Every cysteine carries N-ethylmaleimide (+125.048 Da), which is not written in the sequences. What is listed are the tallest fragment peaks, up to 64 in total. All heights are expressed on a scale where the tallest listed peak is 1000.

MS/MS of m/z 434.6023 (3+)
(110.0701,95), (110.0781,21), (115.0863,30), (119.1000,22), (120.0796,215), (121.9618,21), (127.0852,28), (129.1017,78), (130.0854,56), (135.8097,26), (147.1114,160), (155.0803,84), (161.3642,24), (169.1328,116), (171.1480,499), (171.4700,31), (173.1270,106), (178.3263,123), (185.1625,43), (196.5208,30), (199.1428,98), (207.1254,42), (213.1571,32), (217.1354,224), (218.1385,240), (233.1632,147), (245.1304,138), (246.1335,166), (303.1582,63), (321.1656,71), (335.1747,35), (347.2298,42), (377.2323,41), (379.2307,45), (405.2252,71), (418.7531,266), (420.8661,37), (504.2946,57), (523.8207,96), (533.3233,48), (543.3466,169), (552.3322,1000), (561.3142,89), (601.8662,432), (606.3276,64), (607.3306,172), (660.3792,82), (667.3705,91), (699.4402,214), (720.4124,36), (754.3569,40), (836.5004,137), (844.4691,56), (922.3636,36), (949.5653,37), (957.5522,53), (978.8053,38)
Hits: {"VVGPLHGVPVSLK": 0.99}
Molecular formula: C61H104N16O15
Theoretical neutral mass: 1300.7867 Da
Precursor error: -1.3 ppm
Intensity explained: 57%
Bond coverage: 10 of 12
Peak assignments: 147.1114 is y1+, 347.2298 is y3+, 543.3466 is y5+, 699.4402 is y7+, 836.5004 is y8+, 418.7531 is y8++, 949.5653 is y9+, 523.8207 is y10++, 552.3322 is y11++, 601.8662 is y12++, 199.1428 is b2+, 660.3792 is b7+, 129.1017 is y1-H2O+, 130.0854 is y1-NH3+, 171.1480 is a2+, 127.0852 is int GP-CO, 155.0803 is int GP, 405.2252 is int GPLH, 504.2946 is int PLHGV, 110.0701 is immonium H

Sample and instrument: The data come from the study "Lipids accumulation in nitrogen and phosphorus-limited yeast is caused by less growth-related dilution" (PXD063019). The study's record names Yarrowia lipolytica and Rhodotorula toruloides. Sample details: strain: IFO0880; material: cells; method: label-free data-dependent acquisition, Orbitrap Fusion Lumos. Digestion was done with trypsin. Precursor fragmentation: HCD.